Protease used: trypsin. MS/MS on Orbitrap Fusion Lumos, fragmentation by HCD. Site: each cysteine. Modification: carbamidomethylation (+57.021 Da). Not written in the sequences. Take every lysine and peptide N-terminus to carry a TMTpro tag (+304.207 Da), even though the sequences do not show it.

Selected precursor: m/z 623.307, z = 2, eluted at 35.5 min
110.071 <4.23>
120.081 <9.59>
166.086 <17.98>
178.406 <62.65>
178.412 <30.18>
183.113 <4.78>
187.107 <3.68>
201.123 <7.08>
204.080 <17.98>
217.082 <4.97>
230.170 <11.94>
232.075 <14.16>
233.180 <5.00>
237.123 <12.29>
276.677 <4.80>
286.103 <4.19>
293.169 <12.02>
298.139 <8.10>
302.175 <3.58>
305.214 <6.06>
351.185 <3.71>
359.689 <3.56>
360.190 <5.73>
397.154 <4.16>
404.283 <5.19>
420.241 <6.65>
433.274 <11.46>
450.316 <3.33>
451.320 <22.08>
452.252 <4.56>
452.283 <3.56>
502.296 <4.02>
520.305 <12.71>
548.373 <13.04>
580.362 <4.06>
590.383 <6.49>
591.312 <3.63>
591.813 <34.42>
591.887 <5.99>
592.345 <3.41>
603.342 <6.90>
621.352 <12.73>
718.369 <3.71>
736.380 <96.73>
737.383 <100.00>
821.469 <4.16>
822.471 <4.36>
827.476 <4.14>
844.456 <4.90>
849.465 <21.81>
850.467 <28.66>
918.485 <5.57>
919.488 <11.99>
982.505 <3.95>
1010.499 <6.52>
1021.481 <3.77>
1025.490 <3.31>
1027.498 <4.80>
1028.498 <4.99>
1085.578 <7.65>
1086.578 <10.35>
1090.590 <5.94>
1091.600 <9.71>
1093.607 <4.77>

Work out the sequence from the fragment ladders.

The precursor at m/z 623.307 with charge 2+ has a neutral mass of 1244.599 Da.

y ladder from the C-terminus, baseline water + proton = 19.018:
y1 166.086: +147.068 = F
y2 237.123: +71.037 = A
y3 397.154: +160.031 = C(+57.02)
MH+ exceeds the last y ion by 848.45, corresponding to unidentified residues

Beginning at a proton (1.007), read the b ions from the N-terminus:
b 433.274: +432.267 = a gap that may be Q, or A + G, after taking off the terminal +304.21 (this step gives no order)
b 520.305: +87.031 = S
b 621.352: +101.047 = T
b 736.380: +115.028 = D
b 849.465: +113.085 = L/I
MH+ - H2O - last b ion: 378.13 = unidentified residues

That gives [gap 432.267]STDLCAF; these steps do not settle the rest. L = Leu or Ile.

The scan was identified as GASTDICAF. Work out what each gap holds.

Gap 432.267 -> [+304.2071]-GA (432.266)
The whole peptide comes to 1244.603 Da, against 1244.599 measured.

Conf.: near certain
Ions assigned: 120.081 imm(F) | 166.086 y1+ | 237.123 y2+ | 305.214 whole tag | 397.154 y3+ | 433.274 b2+ | 502.296 b3-H2O+ | 520.305 b3+ | 603.342 b4-H2O+ | 621.352 b4+ | 718.369 b5-H2O+ | 736.380 b5+ | 821.469 a6+ | 822.471 a6+ 13C | 849.465 b6+